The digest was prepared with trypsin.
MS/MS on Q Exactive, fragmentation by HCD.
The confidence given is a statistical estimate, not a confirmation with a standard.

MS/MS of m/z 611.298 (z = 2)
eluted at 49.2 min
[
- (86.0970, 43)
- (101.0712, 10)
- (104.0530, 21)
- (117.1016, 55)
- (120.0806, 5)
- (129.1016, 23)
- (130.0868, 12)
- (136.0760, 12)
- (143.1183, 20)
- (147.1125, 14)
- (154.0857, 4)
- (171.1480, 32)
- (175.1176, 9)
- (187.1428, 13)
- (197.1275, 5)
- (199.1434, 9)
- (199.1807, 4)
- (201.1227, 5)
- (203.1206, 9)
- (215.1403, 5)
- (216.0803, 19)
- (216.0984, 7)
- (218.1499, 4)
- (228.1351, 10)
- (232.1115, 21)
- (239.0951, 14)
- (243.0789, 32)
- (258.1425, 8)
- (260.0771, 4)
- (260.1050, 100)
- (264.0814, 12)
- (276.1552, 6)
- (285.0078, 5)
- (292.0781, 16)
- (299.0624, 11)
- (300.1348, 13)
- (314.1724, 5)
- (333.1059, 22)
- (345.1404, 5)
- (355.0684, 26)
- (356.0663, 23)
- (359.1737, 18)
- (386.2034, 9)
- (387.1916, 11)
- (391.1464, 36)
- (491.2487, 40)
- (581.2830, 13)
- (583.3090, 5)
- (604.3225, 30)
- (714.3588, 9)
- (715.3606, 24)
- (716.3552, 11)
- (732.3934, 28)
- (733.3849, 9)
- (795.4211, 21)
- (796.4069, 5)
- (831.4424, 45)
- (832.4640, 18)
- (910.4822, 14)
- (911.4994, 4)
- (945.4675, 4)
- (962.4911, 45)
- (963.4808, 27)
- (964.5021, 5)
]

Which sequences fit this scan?
#1 VC(+57.02)MVQISQEK - 99%

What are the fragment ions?
86.10 -> Imm-L/I; 101.07 -> Imm-Q; 104.05 -> Imm-M; 129.10 -> y1-H2O; 130.09 -> y1-NH3; 147.11 -> y1; 201.12 -> int(IS); 216.10 -> int(SQ); 228.14 -> int(VQ); 232.11 -> a2; 258.14 -> y2-H2O; 260.11 -> b2; 264.08 -> int(C(+57.02)M-CO); 276.16 -> y2; 292.08 -> int(C(+57.02)M); 345.14 -> int(SQE); 359.17 -> int(MVQ); 386.20 -> y3-H2O; 387.19 -> y3-NH3; 391.15 -> b3; 491.25 -> y4; 604.32 -> y5; 715.36 -> y6-NH3; 732.39 -> y6; 831.44 -> y7; 945.47 -> y8-NH3; 962.49 -> y8

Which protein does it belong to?
Phosphoribosylformylglycinamidine synthase (ADE6, P38972), residues 1221 to 1230.

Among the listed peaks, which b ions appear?
b2 and b3.